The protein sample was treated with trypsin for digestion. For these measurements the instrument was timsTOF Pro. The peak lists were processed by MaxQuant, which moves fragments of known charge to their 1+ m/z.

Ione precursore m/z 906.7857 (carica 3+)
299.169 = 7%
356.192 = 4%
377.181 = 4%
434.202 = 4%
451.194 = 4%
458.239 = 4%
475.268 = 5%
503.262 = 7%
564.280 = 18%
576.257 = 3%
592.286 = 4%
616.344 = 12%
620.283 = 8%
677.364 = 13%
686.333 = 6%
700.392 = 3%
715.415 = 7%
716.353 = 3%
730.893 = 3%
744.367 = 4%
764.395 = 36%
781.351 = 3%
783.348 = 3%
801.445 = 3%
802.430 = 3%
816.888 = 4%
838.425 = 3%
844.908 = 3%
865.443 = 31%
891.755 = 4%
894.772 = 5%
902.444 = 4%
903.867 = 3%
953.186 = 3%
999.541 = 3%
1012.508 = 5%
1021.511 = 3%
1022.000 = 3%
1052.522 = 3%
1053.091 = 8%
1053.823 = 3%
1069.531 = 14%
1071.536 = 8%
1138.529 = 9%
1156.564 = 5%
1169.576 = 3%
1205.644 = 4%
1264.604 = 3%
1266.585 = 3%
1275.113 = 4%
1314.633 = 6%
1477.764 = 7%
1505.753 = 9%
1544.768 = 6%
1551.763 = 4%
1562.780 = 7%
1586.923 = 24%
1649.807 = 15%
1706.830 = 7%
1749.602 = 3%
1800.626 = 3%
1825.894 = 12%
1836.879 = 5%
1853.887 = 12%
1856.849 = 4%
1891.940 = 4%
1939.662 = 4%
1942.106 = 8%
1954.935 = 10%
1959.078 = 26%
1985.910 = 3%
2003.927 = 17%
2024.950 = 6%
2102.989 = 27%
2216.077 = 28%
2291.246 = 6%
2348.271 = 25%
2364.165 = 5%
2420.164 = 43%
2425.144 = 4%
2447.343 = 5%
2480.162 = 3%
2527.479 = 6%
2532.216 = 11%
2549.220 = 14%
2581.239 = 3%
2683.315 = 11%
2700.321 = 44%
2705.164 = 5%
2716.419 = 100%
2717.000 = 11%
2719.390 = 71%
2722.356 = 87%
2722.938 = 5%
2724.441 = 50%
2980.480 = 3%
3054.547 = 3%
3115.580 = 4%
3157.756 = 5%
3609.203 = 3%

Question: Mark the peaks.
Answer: [(299.169, "b_3"), (356.192, "b_4"), (451.194, "y_3"), (475.268, "a_5"), (503.262, "b_5"), (564.280, "y_4"), (616.344, "b_6"), (677.364, "y_5"), (686.333, "y_13(2+)"), (715.415, "b_7"), (744.367, "b_15-H2O(2+)"), (764.395, "y_6"), (801.445, "y_7-CH4SO"), (816.888, "y_16(2+)"), (844.908, "b_18-H2O(2+)"), (865.443, "y_7"), (999.541, "b_9"), (1012.508, "y_8"), (1069.531, "y_9"), (1156.564, "y_10"), (1314.633, "y_12"), (1477.764, "a_15"), (1505.753, "b_15"), (1544.768, "b_16-H2O"), (1562.780, "b_16"), (1649.807, "b_17"), (1706.830, "b_18"), (1825.894, "a_19"), (1836.879, "b_19-NH3"), (1853.887, "b_19"), (1856.849, "y_18"), (1954.935, "b_20"), (1985.910, "y_19-H2O"), (2003.927, "y_19"), (2024.950, "b_21-NH3"), (2102.989, "y_20"), (2216.077, "y_21"), (2420.164, "y_23")]

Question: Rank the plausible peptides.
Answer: GLQGFLVFHSFGGGTGSGFTSLLM[Oxidation]ER
Assignment confidence: 99%
Competing matches: none in contention